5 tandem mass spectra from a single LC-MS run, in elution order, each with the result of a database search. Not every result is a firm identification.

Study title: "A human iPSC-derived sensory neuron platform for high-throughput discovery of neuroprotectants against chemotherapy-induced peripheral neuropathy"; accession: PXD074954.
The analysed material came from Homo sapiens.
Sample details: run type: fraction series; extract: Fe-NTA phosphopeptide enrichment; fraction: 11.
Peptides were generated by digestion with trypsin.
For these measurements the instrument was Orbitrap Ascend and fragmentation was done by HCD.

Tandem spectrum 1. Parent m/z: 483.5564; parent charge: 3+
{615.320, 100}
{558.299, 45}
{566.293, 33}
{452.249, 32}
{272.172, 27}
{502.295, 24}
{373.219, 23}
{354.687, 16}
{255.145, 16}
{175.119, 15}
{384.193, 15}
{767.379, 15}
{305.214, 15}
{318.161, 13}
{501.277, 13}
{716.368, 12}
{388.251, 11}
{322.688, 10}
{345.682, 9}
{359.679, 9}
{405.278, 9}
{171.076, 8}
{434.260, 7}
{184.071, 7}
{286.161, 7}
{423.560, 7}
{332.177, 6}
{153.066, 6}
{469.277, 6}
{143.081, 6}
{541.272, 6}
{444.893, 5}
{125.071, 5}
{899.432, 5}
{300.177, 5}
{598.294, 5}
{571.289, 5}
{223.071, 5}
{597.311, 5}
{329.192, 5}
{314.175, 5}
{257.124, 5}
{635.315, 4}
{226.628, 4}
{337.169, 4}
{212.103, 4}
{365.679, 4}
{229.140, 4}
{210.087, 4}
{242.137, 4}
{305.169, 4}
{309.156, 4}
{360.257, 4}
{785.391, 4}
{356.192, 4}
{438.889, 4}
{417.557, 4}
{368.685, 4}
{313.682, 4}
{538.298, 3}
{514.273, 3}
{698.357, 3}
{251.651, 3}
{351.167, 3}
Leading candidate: (+304.21)-M(+15.99)NS(+79.97)TGGQTPR
ID confidence: 0.99
Molecular formula: C48[13C]7H95N16[15N]2O23PS
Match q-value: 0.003
Peak labels:
{615.320, 100} y6
{558.299, 45} y5
{566.293, 33} b2
{452.249, 32} b1
{272.172, 27} y2
{502.295, 24} b2-CH4SO
{373.219, 23} y3
{354.687, 16} ?
{255.145, 16} y2-NH3
{175.119, 15} y1
{384.193, 15} ?
{767.379, 15} ?
{305.214, 15} cleaved tag
{318.161, 13} ?
{501.277, 13} y4
{716.368, 12} y7
{388.251, 11} ?
{322.688, 10} ?
{345.682, 9} ?
{359.679, 9} ?
{405.278, 9} ?
{171.076, 8} ?
{434.260, 7} ?
{184.071, 7} ?
{286.161, 7} ?
{423.560, 7} ?
{332.177, 6} ?
{153.066, 6} ?
{469.277, 6} ?
{143.081, 6} ?
{541.272, 6} y5-NH3
{444.893, 5} ?
{125.071, 5} ?
{899.432, 5} y9-H3PO4
{300.177, 5} ?
{598.294, 5} y6-NH3
{571.289, 5} ?
{223.071, 5} ?
{597.311, 5} y6-H2O
{329.192, 5} ?
{314.175, 5} ?
{257.124, 5} ?
{635.315, 4} b3-H3PO4
{226.628, 4} ?
{337.169, 4} ?
{212.103, 4} ?
{365.679, 4} ?
{229.140, 4} ?
{210.087, 4} ?
{242.137, 4} y4-H2O^2
{305.169, 4} ?
{309.156, 4} ?
{360.257, 4} ?
{785.391, 4} y8-H3PO4
{356.192, 4} y3-NH3
{438.889, 4} ?
{417.557, 4} ?
{368.685, 4} ?
{313.682, 4} ?
{538.298, 3} a2
{514.273, 3} ?
{698.357, 3} y7-H2O
{251.651, 3} ?
{351.167, 3} ?

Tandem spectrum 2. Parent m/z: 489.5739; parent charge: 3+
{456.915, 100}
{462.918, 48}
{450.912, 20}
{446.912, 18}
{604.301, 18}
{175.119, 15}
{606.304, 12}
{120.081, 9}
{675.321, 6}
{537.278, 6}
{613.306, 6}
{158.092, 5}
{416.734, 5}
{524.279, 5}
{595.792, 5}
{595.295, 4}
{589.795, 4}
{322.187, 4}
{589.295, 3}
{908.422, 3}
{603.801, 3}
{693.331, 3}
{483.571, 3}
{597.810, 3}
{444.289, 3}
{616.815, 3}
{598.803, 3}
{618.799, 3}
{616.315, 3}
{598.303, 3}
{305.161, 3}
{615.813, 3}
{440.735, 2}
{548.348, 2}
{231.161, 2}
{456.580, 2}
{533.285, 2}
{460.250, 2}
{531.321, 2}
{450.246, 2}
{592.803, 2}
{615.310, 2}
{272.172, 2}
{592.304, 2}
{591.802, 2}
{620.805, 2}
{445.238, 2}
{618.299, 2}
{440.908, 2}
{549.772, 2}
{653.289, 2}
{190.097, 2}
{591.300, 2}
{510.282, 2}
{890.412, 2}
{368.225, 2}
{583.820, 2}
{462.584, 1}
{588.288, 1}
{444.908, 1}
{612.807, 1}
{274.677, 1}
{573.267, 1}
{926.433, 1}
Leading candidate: (+304.21)-RSQSS(+79.97)SQFR
ID confidence: 0.85
Close rivals: (+304.21)-RSQS(+79.97)SSQFR (prob. 0.15)
Molecular formula: C51[13C]7H97N18[15N]2O22P
Peak labels, assuming the first:
{456.915, 100} parent-H3PO4^3
{462.918, 48} ?
{450.912, 20} ?
{446.912, 18} ?
{604.301, 18} ?
{175.119, 15} y1
{606.304, 12} y5-H3PO4
{120.081, 9} Imm-F
{675.321, 6} ?
{537.278, 6} y4
{613.306, 6} ?
{158.092, 5} y1-NH3
{416.734, 5} b5-H3PO4^2
{524.279, 5} b7-H3PO4^2
{595.792, 5} ?
{595.295, 4} ?
{589.795, 4} ?
{322.187, 4} y2
{589.295, 3} ?
{908.422, 3} y8-H3PO4
{603.801, 3} ?
{693.331, 3} y6-H3PO4
{483.571, 3} parent-H2O^3
{597.810, 3} b8-H3PO4^2
{444.289, 3} ?
{616.815, 3} ?
{598.803, 3} ?
{618.799, 3} ?
{616.315, 3} ?
{598.303, 3} ?
{305.161, 3} y2-NH3
{615.813, 3} ?
{440.735, 2} ?
{548.348, 2} b2
{231.161, 2} b1^2
{456.580, 2} ?
{533.285, 2} ?
{460.250, 2} b6-H3PO4^2
{531.321, 2} b2-NH3
{450.246, 2} y3
{592.803, 2} ?
{615.310, 2} ?
{272.172, 2} ?
{592.304, 2} ?
{591.802, 2} ?
{620.805, 2} ?
{445.238, 2} ?
{618.299, 2} ?
{440.908, 2} ?
{549.772, 2} ?
{653.289, 2} ?
{190.097, 2} ?
{591.300, 2} ?
{510.282, 2} ?
{890.412, 2} ?
{368.225, 2} ?
{583.820, 2} ?
{462.584, 1} ?
{588.288, 1} ?
{444.908, 1} ?
{612.807, 1} ?
{274.677, 1} b2^2
{573.267, 1} b7^2
{926.433, 1} ?

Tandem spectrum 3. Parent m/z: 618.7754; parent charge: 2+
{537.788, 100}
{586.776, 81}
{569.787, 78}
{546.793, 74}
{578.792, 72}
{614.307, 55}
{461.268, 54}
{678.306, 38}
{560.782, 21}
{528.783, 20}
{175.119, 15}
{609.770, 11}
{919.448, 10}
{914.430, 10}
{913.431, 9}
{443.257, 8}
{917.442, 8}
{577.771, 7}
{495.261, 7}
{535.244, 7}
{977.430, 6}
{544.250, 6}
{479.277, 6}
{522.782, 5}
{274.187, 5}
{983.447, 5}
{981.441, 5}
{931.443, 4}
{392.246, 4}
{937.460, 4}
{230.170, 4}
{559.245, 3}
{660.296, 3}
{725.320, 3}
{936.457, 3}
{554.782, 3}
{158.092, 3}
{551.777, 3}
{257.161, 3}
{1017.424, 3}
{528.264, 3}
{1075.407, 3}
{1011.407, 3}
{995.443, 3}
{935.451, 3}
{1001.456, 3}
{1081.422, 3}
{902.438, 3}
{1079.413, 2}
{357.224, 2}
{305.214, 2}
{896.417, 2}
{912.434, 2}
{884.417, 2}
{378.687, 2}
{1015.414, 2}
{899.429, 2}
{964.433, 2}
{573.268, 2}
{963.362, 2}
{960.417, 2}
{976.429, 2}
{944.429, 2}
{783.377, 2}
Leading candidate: (+304.21)-SS(+79.97)PC(+57.02)M(+15.99)VR
ID confidence: 0.98
Molecular formula: C40[13C]7H83N12[15N]2O18PS2
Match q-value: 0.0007
Peak labels:
{537.788, 100} ?
{586.776, 81} parent-CH4SO^2
{569.787, 78} parent-H3PO4^2
{546.793, 74} ?
{578.792, 72} ?
{614.307, 55} y5-CH4SO
{461.268, 54} b2-H3PO4
{678.306, 38} y5
{560.782, 21} ?
{528.783, 20} ?
{175.119, 15} y1
{609.770, 11} parent-H2O^2
{919.448, 10} ?
{914.430, 10} ?
{913.431, 9} ?
{443.257, 8} ?
{917.442, 8} ?
{577.771, 7} ?
{495.261, 7} ?
{535.244, 7} ?
{977.430, 6} ?
{544.250, 6} ?
{479.277, 6} ?
{522.782, 5} ?
{274.187, 5} y2
{983.447, 5} ?
{981.441, 5} ?
{931.443, 4} ?
{392.246, 4} b1
{937.460, 4} ?
{230.170, 4} ?
{559.245, 3} b2
{660.296, 3} ?
{725.320, 3} ?
{936.457, 3} ?
{554.782, 3} ?
{158.092, 3} y1-NH3
{551.777, 3} ?
{257.161, 3} y2-NH3
{1017.424, 3} ?
{528.264, 3} ?
{1075.407, 3} ?
{1011.407, 3} ?
{995.443, 3} ?
{935.451, 3} ?
{1001.456, 3} ?
{1081.422, 3} ?
{902.438, 3} ?
{1079.413, 2} ?
{357.224, 2} y3-CH4SO
{305.214, 2} cleaved tag
{896.417, 2} ?
{912.434, 2} ?
{884.417, 2} ?
{378.687, 2} ?
{1015.414, 2} ?
{899.429, 2} ?
{964.433, 2} ?
{573.268, 2} ?
{963.362, 2} b5
{960.417, 2} ?
{976.429, 2} ?
{944.429, 2} ?
{783.377, 2} ?

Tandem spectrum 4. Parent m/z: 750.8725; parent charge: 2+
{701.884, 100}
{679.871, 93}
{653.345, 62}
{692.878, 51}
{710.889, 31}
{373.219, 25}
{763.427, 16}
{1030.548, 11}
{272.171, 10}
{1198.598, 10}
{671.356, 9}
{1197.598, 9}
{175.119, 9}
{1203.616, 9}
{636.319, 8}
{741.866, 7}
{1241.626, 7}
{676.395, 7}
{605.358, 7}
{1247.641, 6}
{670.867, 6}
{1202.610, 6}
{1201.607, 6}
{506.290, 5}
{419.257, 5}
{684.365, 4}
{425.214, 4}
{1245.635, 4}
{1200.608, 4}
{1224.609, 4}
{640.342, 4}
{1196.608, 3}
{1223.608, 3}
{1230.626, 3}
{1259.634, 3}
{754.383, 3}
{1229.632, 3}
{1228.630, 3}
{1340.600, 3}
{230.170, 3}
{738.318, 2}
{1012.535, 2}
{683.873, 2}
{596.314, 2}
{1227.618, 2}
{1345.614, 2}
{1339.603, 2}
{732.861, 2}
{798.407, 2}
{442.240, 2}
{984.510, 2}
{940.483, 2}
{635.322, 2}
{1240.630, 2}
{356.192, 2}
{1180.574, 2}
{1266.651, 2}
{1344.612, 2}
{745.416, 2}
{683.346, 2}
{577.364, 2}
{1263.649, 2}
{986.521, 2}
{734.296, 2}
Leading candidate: (+304.21)-NSVASPTS(+79.97)PTR
ID confidence: 0.95
Molecular formula: C53[13C]7H103N16[15N]2O24P
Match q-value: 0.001
Peak labels:
{701.884, 100} parent-H3PO4^2
{679.871, 93} ?
{653.345, 62} ?
{692.878, 51} ?
{710.889, 31} ?
{373.219, 25} y3
{763.427, 16} b5
{1030.548, 11} b8-H3PO4
{272.171, 10} ?
{1198.598, 10} ?
{671.356, 9} ?
{1197.598, 9} ?
{175.119, 9} y1
{1203.616, 9} ?
{636.319, 8} ?
{741.866, 7} parent-H2O^2
{1241.626, 7} ?
{676.395, 7} b4
{605.358, 7} b3
{1247.641, 6} ?
{670.867, 6} ?
{1202.610, 6} ?
{1201.607, 6} ?
{506.290, 5} b2
{419.257, 5} b1
{684.365, 4} ?
{425.214, 4} ?
{1245.635, 4} ?
{1200.608, 4} ?
{1224.609, 4} ?
{640.342, 4} y6-H3PO4
{1196.608, 3} ?
{1223.608, 3} ?
{1230.626, 3} ?
{1259.634, 3} ?
{754.383, 3} ?
{1229.632, 3} ?
{1228.630, 3} ?
{1340.600, 3} ?
{230.170, 3} ?
{738.318, 2} y6
{1012.535, 2} ?
{683.873, 2} ?
{596.314, 2} ?
{1227.618, 2} ?
{1345.614, 2} ?
{1339.603, 2} ?
{732.861, 2} ?
{798.407, 2} y8-H3PO4
{442.240, 2} y4-H3PO4
{984.510, 2} y10-H3PO4
{940.483, 2} ?
{635.322, 2} ?
{1240.630, 2} ?
{356.192, 2} y3-NH3
{1180.574, 2} ?
{1266.651, 2} ?
{1344.612, 2} ?
{745.416, 2} b5-H2O
{683.346, 2} ?
{577.364, 2} a3
{1263.649, 2} ?
{986.521, 2} ?
{734.296, 2} ?

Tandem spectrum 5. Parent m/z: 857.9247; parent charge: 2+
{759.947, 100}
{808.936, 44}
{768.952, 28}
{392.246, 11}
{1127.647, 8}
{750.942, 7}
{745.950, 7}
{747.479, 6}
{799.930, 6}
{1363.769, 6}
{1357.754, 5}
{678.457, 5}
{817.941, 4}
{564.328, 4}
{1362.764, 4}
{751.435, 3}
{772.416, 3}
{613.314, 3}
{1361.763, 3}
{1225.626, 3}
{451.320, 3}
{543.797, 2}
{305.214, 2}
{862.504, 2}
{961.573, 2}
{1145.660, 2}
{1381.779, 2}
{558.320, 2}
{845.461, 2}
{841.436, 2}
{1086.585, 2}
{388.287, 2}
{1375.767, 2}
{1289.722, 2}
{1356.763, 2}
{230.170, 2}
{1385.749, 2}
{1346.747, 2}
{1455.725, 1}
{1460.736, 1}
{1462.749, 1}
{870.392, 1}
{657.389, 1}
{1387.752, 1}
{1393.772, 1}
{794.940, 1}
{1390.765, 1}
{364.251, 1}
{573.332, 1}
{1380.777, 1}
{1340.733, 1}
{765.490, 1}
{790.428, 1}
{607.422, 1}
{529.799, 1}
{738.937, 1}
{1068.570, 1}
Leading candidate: (+304.21)-SPS(+79.97)VDS(+79.97)ARK(+304.21)
ID confidence: 0.70
Close rivals: (+304.21)-S(+79.97)PSVDS(+79.97)ARK(+304.21) (prob. 0.30)
Peak labels, assuming the first:
{759.947, 100} ?
{808.936, 44} parent-H3PO4^2
{768.952, 28} ?
{392.246, 11} b1
{1127.647, 8} ?
{750.942, 7} ?
{745.950, 7} ?
{747.479, 6} y4-H3PO4
{799.930, 6} ?
{1363.769, 6} ?
{1357.754, 5} ?
{678.457, 5} y3
{817.941, 4} ?
{564.328, 4} ?
{1362.764, 4} ?
{751.435, 3} ?
{772.416, 3} b5-H3PO4
{613.314, 3} y8-H3PO4^2
{1361.763, 3} ?
{1225.626, 3} y8-H3PO4
{451.320, 3} y1
{543.797, 2} ?
{305.214, 2} cleaved tag
{862.504, 2} y5-H3PO4
{961.573, 2} y6-H3PO4
{1145.660, 2} ?
{1381.779, 2} ?
{558.320, 2} b3-H3PO4
{845.461, 2} y4
{841.436, 2} ?
{1086.585, 2} ?
{388.287, 2} ?
{1375.767, 2} ?
{1289.722, 2} ?
{1356.763, 2} ?
{230.170, 2} ?
{1385.749, 2} ?
{1346.747, 2} ?
{1455.725, 1} ?
{1460.736, 1} ?
{1462.749, 1} ?
{870.392, 1} b5
{657.389, 1} b4-H3PO4
{1387.752, 1} ?
{1393.772, 1} ?
{794.940, 1} ?
{1390.765, 1} ?
{364.251, 1} a1
{573.332, 1} ?
{1380.777, 1} ?
{1340.733, 1} ?
{765.490, 1} ?
{790.428, 1} ?
{607.422, 1} y2
{529.799, 1} ?
{738.937, 1} ?
{1068.570, 1} ?